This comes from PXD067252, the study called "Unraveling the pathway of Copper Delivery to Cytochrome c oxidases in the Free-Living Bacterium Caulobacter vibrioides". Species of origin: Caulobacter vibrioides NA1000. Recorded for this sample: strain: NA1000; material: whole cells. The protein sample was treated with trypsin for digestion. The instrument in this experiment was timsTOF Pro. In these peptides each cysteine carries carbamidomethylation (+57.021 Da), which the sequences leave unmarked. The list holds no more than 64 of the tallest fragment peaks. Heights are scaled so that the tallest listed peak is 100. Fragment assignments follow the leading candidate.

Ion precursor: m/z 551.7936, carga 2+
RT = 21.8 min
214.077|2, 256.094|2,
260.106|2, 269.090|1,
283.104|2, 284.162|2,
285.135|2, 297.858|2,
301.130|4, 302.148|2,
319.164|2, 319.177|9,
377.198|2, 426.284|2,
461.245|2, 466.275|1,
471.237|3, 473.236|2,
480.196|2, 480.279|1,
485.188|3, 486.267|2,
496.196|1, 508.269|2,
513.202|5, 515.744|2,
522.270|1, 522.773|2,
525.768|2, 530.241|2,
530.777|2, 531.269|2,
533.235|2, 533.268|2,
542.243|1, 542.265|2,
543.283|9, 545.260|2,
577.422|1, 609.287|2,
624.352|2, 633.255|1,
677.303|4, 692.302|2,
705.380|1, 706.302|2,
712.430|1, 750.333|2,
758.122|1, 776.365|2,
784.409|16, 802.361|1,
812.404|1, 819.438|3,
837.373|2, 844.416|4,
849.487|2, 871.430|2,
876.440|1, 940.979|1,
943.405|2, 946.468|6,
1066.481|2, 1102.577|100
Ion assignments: 302.148 is y3-NH3; 319.177 is y3; 426.284 is b4; 466.275 is b5-NH3; 543.283 is p-NH3 2+; 677.303 is y6; 776.365 is y7; 784.409 is b7; 871.430 is b8; 946.468 is y9; 1102.577 is p
Best match: RAVVGWDSGR [0.99]
Elemental formula: C47H75N17O14
Theoretical neutral mass: 1101.5679 Da
Error: +4.3 ppm
Cleavages seen: 5 of 9
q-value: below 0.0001
Protein's organism: Caulobacter vibrioides
Measured neutral mass: 1101.573 Da